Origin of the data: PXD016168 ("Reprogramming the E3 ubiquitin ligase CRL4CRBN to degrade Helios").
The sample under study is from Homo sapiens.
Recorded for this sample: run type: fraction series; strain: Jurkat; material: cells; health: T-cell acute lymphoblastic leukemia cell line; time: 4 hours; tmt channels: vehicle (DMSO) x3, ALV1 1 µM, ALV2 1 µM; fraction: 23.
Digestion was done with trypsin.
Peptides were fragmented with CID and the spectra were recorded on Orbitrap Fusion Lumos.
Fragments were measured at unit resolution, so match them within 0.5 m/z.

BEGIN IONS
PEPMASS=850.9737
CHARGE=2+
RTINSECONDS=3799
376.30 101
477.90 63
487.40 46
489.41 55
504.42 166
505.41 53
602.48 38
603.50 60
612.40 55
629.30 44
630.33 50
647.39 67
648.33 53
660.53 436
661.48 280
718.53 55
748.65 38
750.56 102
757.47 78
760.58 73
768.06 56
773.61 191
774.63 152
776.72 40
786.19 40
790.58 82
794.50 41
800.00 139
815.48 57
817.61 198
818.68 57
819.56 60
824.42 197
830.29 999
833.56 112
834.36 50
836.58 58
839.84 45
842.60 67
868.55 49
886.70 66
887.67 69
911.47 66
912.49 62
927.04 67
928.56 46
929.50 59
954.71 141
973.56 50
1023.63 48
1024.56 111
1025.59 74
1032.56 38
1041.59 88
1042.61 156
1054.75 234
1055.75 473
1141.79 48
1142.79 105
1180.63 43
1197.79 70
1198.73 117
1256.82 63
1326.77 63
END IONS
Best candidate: TSQENSPALLGVQK[TMT6plex] 99%
Explained intensity: 31%
Backbone bonds with an ion: 8 of 13
Protein: Ankyrin repeat and KH domain-containing protein 1 (ANKHD1, Q8IWZ3)
Position in protein: 735-748
Taxon: Homo sapiens
Neutral mass: 1699.933 Da
Order taken from the database: T1-N5, P7-A8
Peak assignments:
376.30	y1
487.40	y2-NH3
504.42	y2
505.41	y2 iso1
603.50	y3
629.30	b6-H2O
630.33	b6-NH3
647.39	b6
660.53	y4
773.61	y5
815.48	b8
886.70	y6
911.47	b9-NH3
928.56	b9
1023.63	b10-H2O
1024.56	b10-NH3
1025.59	b10-NH3 iso1
1041.59	b10
1054.75	y8
1141.79	y9
1180.63	b12-NH3
1197.79	b12